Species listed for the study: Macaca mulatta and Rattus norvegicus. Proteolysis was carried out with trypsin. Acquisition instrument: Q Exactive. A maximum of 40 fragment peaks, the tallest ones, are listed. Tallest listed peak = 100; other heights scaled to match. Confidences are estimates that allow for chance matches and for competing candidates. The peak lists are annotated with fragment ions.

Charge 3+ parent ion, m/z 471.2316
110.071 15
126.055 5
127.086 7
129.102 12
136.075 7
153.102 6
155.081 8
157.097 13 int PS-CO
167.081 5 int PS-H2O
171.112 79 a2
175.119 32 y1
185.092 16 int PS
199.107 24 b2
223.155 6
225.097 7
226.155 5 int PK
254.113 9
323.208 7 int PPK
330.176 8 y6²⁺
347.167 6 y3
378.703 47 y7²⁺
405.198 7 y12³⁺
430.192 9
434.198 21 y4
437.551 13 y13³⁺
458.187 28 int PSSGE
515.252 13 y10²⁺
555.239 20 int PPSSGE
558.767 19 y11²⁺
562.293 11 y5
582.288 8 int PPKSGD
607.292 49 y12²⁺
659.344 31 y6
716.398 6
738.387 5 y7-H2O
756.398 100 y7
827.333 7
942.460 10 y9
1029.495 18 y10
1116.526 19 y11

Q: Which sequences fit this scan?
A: TPPSSGEPPKSGDR (99%)